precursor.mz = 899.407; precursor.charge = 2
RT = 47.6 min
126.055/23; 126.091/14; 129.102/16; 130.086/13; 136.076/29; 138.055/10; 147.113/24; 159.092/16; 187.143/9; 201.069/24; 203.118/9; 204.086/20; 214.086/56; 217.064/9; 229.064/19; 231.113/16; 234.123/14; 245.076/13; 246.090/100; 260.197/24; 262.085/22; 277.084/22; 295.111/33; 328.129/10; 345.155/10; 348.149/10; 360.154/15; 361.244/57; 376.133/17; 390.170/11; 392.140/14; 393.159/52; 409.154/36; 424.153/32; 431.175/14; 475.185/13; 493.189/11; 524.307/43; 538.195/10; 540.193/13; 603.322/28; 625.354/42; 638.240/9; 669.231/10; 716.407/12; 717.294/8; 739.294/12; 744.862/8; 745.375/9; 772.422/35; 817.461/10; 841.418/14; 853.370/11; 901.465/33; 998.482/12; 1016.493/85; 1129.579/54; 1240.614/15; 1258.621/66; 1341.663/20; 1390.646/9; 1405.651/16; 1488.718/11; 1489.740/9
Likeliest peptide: MNFM[+15.9949]EIDEFTYTLK - 0.99
Calculated mass: 1796.8001 Da | Cleavages seen: 12 of 13 | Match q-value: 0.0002 | Measured neutral mass: 1796.799 Da
Annotation:
129.102	y(1)-18
130.086	y(1)-17
136.076	immonium Y
147.113	y(1)
229.064	b(2)-17
245.076	DE internal
246.090	b(2)
260.197	y(2)
277.084	M[+15.9949]E internal
295.111	FM[+15.9949] internal
361.244	y(3)
376.133	b(3)-17
390.170	M[+15.9949]EI internal
393.159	b(3)
409.154	NFM[+15.9949] internal
424.153	FM[+15.9949]E internal
493.189	DEFT internal
524.307	y(4)
538.195	NFM[+15.9949]E internal
540.193	b(4)
625.354	y(5)
669.231	b(5)
772.422	y(6)
901.465	y(7)
998.482	y(8)-18
1016.493	y(8)
1129.579	y(9)
1240.614	y(10)-18
1258.621	y(10)
1341.663	y(11)-64
1405.651	y(11)
1488.718	y(12)-64

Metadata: Origin (species): Drosophila melanogaster. Recorded for this sample: material: larval hemolymph; genotype: fat body Mgat2-V5-TurboID (Golgi-targeted); treatment: wing disc ablation. The proteins underwent trypsin digestion. MS instrument: Q Exactive | fragmentation: HCD.